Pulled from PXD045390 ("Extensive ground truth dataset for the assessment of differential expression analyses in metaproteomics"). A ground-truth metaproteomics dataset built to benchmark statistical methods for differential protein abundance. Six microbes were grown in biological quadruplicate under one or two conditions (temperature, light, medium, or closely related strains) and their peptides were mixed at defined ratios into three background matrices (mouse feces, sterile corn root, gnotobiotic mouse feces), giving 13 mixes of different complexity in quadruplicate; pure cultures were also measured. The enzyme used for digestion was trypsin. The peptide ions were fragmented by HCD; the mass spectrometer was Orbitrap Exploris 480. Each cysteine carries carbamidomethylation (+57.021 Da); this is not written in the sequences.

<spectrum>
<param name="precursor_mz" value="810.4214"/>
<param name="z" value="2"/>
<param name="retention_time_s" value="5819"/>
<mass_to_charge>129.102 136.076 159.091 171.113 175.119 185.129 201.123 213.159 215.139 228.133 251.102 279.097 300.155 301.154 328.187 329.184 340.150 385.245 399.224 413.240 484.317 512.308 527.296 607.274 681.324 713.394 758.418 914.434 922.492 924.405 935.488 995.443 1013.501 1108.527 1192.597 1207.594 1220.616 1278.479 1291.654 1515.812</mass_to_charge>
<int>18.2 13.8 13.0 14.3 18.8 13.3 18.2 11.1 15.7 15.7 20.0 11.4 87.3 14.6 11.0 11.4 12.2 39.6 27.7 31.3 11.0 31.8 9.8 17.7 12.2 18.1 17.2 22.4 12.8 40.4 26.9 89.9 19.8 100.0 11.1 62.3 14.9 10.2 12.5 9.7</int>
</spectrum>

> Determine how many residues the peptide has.
The peptide has 14 residues.

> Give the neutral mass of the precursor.
M = (m/z − 1.00728) × 2 = 1618.828 Da.

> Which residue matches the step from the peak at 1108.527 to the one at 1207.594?
Subtraction gives 99.067, which matches the residue mass of valine (V) (99.068).

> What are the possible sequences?
LADIVIANETEFER (0.99)

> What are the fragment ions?
1108.527 (y_9); 995.443 (y_8); 300.155 (b_3); 1207.594 (y_10); 924.405 (y_7); 385.245 (a_4); 512.308 (b_5); 413.240 (b_4); 399.224 (int ADIV); 175.119 (y_1); 185.129 (b_2); 922.492 (b_9-NH3); 681.324 (y_5); 213.159 (int IV); 328.187 (int DIV)

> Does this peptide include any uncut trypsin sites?
It has none.